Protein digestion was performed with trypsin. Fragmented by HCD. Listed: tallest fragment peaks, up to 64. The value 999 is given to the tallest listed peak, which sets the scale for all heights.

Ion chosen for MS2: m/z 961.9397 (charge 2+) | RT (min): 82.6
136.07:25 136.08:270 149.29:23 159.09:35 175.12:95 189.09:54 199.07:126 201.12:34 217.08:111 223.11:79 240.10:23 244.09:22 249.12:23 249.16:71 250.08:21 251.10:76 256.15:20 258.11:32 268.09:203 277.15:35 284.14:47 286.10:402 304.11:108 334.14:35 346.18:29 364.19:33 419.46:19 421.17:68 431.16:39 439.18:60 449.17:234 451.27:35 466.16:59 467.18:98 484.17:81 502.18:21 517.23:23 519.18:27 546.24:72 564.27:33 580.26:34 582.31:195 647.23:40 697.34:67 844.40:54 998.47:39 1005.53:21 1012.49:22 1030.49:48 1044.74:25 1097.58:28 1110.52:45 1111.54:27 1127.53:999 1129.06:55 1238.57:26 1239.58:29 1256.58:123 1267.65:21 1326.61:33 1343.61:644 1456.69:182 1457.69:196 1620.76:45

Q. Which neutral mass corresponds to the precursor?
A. Using (m/z − 1.00728) × 2, the mass is 1921.865 Da.

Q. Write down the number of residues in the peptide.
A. It contains 15 residues.

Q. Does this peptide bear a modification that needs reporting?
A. No, none to report.

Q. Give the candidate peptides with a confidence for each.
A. DTSYISEPWFDMYLR (99%)

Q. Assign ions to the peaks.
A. immonium Y 136.08, immonium W 159.09, y1 175.12, a2 189.09, b2-H2O 199.07, int IS 201.12, b2 217.08, int SY-CO 223.11, int YI-CO 249.16, int SY 251.10, int PW-CO 256.15, int YI 277.15, int PW 284.14, b3-H2O 286.10, b3 304.11, int SYI-H2O 346.18, int SYI 364.19, a4 439.18, b4-H2O 449.17, y3 451.27, b4 467.18, int PWFD 546.24, y8^2+ 564.27, b5 580.26, y4 582.31, y5 697.34, y6 844.40, y7 1030.49, y8-NH3 1110.52, y8 1127.53, y9-H2O 1238.57, y9-H2O iso1 1239.58, y9 1256.58, y10 1343.61, y11 1456.69, y11 iso1 1457.69

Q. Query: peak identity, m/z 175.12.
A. The identity of the m/z 175.12 peak is y1: the last residue (R), charge 1+.

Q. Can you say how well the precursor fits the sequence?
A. The m/z should be 961.9351 in theory, so the error is +4.8 ppm.